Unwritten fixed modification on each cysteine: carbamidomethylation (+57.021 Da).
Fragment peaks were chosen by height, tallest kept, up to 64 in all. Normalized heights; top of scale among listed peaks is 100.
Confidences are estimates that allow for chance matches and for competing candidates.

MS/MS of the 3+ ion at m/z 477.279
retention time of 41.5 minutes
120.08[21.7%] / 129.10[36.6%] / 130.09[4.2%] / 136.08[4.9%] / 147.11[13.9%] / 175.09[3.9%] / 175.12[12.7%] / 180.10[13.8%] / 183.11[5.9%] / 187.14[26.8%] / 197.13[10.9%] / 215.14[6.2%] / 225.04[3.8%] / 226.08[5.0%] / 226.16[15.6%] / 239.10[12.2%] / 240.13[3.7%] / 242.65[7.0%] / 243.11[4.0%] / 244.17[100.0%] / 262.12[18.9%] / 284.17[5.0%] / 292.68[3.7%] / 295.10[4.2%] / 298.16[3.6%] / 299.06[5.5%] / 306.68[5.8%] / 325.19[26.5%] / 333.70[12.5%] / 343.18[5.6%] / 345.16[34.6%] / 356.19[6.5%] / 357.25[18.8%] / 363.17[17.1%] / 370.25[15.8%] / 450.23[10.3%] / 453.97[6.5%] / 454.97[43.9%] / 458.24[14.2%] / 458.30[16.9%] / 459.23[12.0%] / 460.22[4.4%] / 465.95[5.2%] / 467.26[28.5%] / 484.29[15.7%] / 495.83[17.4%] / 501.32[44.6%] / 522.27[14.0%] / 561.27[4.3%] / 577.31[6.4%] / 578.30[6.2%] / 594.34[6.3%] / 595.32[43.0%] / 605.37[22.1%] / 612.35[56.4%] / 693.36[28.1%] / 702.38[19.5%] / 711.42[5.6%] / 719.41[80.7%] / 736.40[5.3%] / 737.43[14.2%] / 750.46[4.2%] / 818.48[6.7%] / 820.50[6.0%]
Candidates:
  KQLNQVNFTLPK (prob. 99%)
PTMs: none
Neutral mass: 1428.815 Da
Order not shown by the fragments: K1-L3
Peaks accounted for:
m/z 120.08: imm(F)
m/z 129.10: y1-18
m/z 130.09: y1-17
m/z 147.11: y1
m/z 187.14: int TL-28
m/z 197.13: int TL-18
m/z 215.14: int TL
m/z 226.16: y2-18
m/z 240.13: b2-17
m/z 242.65: b4^2
m/z 243.11: int NQ
m/z 244.17: y2
m/z 262.12: int NF
m/z 298.16: b5-17^2
m/z 306.68: b5^2
m/z 345.16: int NFT-18
m/z 356.19: int QLN
m/z 357.25: y3
m/z 363.17: int NFT
m/z 370.25: b3
m/z 458.30: y4
m/z 467.26: b4-17
m/z 484.29: b4
m/z 594.34: b5-18
m/z 595.32: b5-17
m/z 605.37: y5
m/z 612.35: b5
m/z 702.38: y6-17
m/z 711.42: b6
m/z 719.41: y6
m/z 818.48: y7

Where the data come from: Organism(s): Homo sapiens. Fragmentation was done with HCD.